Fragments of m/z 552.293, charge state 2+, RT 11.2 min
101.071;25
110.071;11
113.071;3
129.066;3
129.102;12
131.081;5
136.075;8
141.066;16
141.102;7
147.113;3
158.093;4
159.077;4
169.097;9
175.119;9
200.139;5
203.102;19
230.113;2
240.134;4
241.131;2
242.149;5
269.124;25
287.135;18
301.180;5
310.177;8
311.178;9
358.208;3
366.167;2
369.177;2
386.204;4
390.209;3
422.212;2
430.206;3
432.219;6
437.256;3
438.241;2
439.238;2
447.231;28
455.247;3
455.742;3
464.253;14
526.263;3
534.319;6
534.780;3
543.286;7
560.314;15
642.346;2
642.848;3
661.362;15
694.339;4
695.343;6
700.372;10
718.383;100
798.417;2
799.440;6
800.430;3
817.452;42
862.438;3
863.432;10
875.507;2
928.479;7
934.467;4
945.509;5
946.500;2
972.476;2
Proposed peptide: GTQVGTIGTNR 99%
Modified residues: none
Formula: C44H78N16O17
Theoretical neutral mass: 1102.5731 Da
Bond coverage: 8 of 10
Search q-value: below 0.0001
Protein: Peptidase M23 (Amuc_0391, B2UNB8)
Location: 148-158
Taxon: Akkermansia muciniphila
Precursor neutral mass: 1102.571 Da
Order taken from the database: G1-T2, T9-N10
Marked peaks: 101.07: imm(Q), 131.08: a2, 141.07: b2-H2O, 158.09: y1-NH3, 159.08: b2, 175.12: y1, 230.11: internal TQ, 269.12: b3-H2O, 287.14: b3, 358.21: a4, 369.18: b4-NH3, 386.20: b4, 390.21: y3, 430.21: y4-NH3, 447.23: y4, 464.25: y9-H2O(2+), 526.26: b6-H2O, 543.29: parent-H2O(2+), 560.31: y5, 661.36: y6, 700.37: y7-H2O, 718.38: y7, 799.44: y8-H2O, 800.43: y8-NH3, 817.45: y8, 928.48: y9-NH3, 945.51: y9

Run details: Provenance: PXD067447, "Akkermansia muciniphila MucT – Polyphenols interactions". The sample was taken from Akkermansia muciniphila ATCC BAA-835. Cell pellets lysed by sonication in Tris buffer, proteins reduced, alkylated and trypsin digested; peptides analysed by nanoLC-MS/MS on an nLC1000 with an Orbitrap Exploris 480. Digested with trypsin. Fragment spectra were generated by HCD and measured on Orbitrap Exploris 480.